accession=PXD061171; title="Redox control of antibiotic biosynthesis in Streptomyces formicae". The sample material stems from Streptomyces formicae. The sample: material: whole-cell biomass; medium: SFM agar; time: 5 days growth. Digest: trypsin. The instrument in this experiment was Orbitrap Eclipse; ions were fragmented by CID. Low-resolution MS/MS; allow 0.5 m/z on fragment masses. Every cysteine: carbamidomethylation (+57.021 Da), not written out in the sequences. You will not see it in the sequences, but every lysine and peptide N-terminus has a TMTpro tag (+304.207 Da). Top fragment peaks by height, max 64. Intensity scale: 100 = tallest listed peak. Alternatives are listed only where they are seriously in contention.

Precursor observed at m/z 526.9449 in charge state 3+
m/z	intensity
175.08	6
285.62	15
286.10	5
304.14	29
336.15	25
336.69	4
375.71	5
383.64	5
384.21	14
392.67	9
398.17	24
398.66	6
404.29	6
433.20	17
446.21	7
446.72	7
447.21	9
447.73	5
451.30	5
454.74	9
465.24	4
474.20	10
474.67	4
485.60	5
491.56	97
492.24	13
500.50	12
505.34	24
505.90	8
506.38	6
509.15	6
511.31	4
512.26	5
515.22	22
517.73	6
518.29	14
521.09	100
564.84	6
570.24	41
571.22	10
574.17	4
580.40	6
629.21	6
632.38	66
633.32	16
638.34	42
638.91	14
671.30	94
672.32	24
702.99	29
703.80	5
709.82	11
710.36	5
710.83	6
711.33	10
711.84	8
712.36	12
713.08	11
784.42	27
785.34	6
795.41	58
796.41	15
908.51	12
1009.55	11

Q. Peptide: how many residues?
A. 11 residues in total.

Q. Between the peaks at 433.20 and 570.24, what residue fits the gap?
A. The spacing of 137.04 matches histidine (H), whose residue mass is 137.06.

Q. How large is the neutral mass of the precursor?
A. 1577.813 Da; that is (m/z − 1.00728) times 3.

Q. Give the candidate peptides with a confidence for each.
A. VGGNYLTHEER
Confidence: 99%
Runners-up: none in contention

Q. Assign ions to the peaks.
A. y(1)+ = 175.08; y(4)++ = 285.62; y(2)+ = 304.14; y(5)++ = 336.15; y(6)-H2O++ = 383.64; y(6)++ or y(10)+++ = 392.67; b(5)++ = 398.17; b(1)+ = 404.29; y(3)+ = 433.20; b(6)++ = 454.74; y(7)-H2O++ = 465.24; y(7)++ = 474.20; b(7)++ = 505.34; b(3)+ = 518.29; parent-H2O+++ = 521.09; b(8)-H2O++ = 564.84; y(4)+ = 570.24; y(4)+ M+1 = 571.22; b(4)+ = 632.38; b(4)+ M+1 = 633.32; b(9)++ = 638.34; y(5)+ = 671.30; y(5)+ M+1 = 672.32; b(10)++ = 702.99; y(6)+ = 784.42; y(6)+ M+1 = 785.34; b(5)+ = 795.41; b(5)+ M+1 = 796.41; b(6)+ = 908.51; b(7)+ = 1009.55

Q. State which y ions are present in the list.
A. y1, y2, y3, y4, y5, y6 and y7.

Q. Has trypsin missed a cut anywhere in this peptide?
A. It has none.

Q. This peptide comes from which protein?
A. Putative AMINO-ACID ATP-BINDING ABC TRANSPORTER PROTEIN (KY5_2975, A0A291Q941), residues 80 to 90.

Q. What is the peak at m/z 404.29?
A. Identity of m/z 404.29: b(1)+ - the first residue (V), charge 1+.